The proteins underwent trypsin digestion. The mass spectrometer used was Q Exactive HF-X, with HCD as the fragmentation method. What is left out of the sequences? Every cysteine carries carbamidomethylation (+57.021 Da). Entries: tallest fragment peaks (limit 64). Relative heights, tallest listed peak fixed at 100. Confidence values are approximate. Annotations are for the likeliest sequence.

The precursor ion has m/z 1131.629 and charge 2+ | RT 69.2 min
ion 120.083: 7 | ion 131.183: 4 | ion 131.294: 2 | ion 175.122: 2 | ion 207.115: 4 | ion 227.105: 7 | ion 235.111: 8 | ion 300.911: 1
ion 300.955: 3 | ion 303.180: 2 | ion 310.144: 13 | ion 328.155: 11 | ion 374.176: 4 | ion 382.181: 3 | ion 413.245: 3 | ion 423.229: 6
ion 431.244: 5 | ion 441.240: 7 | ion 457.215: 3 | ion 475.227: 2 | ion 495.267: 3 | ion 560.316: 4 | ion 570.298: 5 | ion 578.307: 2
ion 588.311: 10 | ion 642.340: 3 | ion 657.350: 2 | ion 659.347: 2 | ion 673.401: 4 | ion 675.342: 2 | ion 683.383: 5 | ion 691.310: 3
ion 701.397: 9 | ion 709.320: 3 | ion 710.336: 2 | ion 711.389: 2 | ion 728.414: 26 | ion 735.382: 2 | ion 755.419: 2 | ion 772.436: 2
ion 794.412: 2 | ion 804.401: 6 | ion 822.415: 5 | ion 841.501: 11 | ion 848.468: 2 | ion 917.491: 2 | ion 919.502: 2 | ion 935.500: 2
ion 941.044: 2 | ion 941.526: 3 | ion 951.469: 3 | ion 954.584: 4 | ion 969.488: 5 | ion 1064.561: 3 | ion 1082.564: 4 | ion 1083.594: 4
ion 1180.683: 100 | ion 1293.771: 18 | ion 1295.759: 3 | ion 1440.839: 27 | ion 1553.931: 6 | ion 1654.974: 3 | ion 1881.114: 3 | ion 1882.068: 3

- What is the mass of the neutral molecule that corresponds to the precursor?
  Take the m/z, subtract 1.00728, multiply what remains by 2, and you get 2261.243 Da.

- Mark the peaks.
  120.083 [F immonium] | 175.122 [y1] | 207.115 [a2] | 227.105 [int PE] | 235.111 [b2] | 303.180 [y2] | 310.144 [int PET-H2O] | 328.155 [int PET] | 374.176 [int FPE] | 382.181 [b3] | 431.244 [y3] | 441.240 [int PETI] | 475.227 [int FPET] | 588.311 [int PETIF] | 691.310 [b6-H2O] | 701.397 [int PETIFL] | 709.320 [b6] | 711.389 [y6-NH3] | 728.414 [y6] | 804.401 [b7-H2O] | 822.415 [b7] | 841.501 [y7] | 941.044 [y16 2+] | 951.469 [b8-H2O] | 954.584 [y8] | 969.488 [b8] | 1064.561 [b9-H2O] | 1082.564 [b9] | 1180.683 [y10] | 1293.771 [y11] | 1440.839 [y12] | 1553.931 [y13] | 1654.974 [y14]

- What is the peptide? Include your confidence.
  AYFPETIFLPEILPSIQQR (confidence 99%)